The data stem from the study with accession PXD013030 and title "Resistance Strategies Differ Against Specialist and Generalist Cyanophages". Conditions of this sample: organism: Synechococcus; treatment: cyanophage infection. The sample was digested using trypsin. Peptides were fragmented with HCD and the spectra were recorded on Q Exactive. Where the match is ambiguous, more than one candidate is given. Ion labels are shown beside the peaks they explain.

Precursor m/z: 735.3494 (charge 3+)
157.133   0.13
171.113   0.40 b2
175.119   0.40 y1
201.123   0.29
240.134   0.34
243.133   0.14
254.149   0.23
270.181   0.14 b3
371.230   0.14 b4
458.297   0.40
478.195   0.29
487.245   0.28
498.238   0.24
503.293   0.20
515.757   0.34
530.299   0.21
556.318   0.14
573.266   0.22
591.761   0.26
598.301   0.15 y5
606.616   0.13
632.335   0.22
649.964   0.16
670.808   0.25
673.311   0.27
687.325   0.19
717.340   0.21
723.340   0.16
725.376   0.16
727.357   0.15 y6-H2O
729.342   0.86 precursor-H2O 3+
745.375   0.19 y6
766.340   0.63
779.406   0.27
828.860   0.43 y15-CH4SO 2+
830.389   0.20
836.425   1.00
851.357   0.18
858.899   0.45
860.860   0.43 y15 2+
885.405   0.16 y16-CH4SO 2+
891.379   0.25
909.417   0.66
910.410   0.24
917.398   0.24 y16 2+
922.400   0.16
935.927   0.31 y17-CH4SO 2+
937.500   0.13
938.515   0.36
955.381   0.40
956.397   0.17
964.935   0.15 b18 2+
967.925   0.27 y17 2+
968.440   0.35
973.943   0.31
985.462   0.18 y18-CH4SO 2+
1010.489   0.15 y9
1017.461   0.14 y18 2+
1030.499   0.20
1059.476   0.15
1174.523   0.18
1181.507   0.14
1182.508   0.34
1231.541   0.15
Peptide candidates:
1) AVVTLSEM[Oxidation]M[Oxidation]EAGAHFGHQTR - probable, 90%
Molecular formula: C92H146N28O31S2; Precursor mass error: +5.1 ppm; Cleavages seen: 9 of 19; Observed mass: 2203.026 Da; Residues whose order the peaks leave open: A1-V2, S6-A11, G12-H14, G16-Q18